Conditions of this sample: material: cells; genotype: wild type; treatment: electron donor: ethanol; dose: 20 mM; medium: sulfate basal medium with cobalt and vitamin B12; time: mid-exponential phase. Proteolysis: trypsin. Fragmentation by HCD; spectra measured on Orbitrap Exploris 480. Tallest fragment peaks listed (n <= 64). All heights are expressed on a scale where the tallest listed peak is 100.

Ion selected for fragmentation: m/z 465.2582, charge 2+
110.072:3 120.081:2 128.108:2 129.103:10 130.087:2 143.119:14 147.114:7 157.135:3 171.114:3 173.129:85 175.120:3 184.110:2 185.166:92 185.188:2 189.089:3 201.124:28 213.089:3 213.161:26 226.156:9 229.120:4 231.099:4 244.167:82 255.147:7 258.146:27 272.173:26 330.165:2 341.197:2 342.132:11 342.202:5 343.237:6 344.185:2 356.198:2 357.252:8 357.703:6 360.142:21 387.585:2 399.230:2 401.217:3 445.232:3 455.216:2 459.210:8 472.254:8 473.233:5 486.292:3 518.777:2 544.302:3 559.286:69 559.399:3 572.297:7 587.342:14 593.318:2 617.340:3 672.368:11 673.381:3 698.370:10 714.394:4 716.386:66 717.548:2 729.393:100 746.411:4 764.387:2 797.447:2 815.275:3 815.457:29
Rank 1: SLGISAEPR
Estimated confidence: confident
Could also be: none in contention
Modified residues: none
Monoisotopic mass: 928.4978 Da
Precursor mass error: +4.4 ppm
Cleavages seen: 7 of 8
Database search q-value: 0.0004
Fragment ions: 143.119 -> internal LG-28 | 171.114 -> internal LG | 173.129 -> a2 | 175.120 -> y1 | 201.124 -> b2 | 255.147 -> y2-17 | 258.146 -> b3 | 272.173 -> y2 | 356.198 -> y7-18(2+) | 401.217 -> y3 | 472.254 -> y4 | 559.286 -> y5 | 672.368 -> y6 | 729.393 -> y7
Probable co-eluting peptide: IVETEIPK, 2+, precursor 464.77. Ions: 147.114 -> y1 | 213.161 -> b2 | 244.167 -> y2 | 342.202 -> b3 | 357.252 -> y3 | 486.292 -> y4 | 572.297 -> b5 | 587.342 -> y5 | 716.386 -> y6 | 815.457 -> y7